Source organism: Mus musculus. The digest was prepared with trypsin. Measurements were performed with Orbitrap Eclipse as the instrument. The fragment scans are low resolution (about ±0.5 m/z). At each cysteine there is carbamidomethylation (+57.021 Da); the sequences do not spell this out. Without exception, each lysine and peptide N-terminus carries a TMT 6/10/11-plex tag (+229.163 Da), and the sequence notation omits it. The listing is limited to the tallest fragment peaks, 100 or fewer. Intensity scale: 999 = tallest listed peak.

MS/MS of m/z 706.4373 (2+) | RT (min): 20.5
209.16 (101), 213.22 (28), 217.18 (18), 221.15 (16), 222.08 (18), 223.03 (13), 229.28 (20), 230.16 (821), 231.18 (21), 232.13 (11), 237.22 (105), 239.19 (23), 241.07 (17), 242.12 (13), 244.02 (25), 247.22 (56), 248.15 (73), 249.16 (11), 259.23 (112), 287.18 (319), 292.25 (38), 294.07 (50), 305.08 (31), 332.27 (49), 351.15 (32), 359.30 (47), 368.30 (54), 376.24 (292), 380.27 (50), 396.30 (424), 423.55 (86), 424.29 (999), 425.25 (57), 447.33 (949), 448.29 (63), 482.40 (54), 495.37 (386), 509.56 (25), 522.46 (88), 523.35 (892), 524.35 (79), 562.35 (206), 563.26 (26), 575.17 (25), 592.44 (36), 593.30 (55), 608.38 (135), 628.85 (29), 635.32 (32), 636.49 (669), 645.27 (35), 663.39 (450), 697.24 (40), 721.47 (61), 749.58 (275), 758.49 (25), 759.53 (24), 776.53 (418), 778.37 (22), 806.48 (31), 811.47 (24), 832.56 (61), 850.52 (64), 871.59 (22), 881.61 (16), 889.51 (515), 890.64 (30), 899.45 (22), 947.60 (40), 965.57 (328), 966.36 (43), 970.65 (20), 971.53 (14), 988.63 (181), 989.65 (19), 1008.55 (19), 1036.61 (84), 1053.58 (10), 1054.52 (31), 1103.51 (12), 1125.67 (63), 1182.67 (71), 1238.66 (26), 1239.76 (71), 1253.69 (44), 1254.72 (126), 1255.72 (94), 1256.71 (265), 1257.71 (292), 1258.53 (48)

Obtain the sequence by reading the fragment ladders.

Precursor m/z 706.4373 at 2+ works out to 1410.860 Da neutral mass.

Stepping through the y ions from the C-terminus, beginning from water plus a proton (19.018):
y1 376.24: +357.22 = K(+229.16)
y2 447.33: +71.09 = A
y3 562.35: +115.02 = D
y4 663.39: +101.04 = T
y5 776.53: +113.14 = L/I
y6 889.51: +112.98 = L/I
y7 988.63: +99.12 = V
y8 1125.67: +137.04 = H
Last y ion to whole peptide (MH+): 286.20 = G with the terminal +229.16

The b series goes from the N-terminus, and its starting value is a proton (1.007):
b1 287.18: +286.17 = G with the terminal +229.16
b2 424.29: +137.11 = H
b3 523.35: +99.06 = V
b4 636.49: +113.14 = L/I
b5 749.58: +113.09 = L/I
b6 850.52: +100.94 = T
b7 965.57: +115.05 = D
b8 1036.61: +71.04 = A
Subtract the last b ion from the whole peptide (MH+, less water): 357.25 = K(+229.16)

The sequence assigned to this spectrum is GHVILTDAK, and its computed mass is 1410.860 Da. The masses do not tell L from I, so that choice is not read from the ladders.

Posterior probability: 0.99
Peak annotations: 424.29 [b2]; 447.33 [y2]; 523.35 [b3]; 636.49 [b4]; 889.51 [y6]; 663.39 [y4]; 396.30 [a2]; 776.53 [y5]; 495.37 [a3]; 965.57 [b7]; 287.18 [b1]; 376.24 [y1]; 749.58 [b5]; 562.35 [y3]; 988.63 [y7]; 608.38 [a4]; 259.23 [a1]; 1036.61 [b8]; 524.35 [b3 isotope]; 850.52 [b6]; 1125.67 [y8]; 448.29 [y2 isotope]; 721.47 [a5]; 832.56 [b6-H2O]; 425.25 [b2 isotope]; 332.27 [y4++]; 359.30 [y1-NH3]; 947.60 [b7-H2O]; 890.64 [y6 isotope]; 563.26 [y3 isotope]; 758.49 [y5-H2O]; 871.59 [y6-H2O]; 970.65 [y7-H2O]; 989.65 [y7 isotope]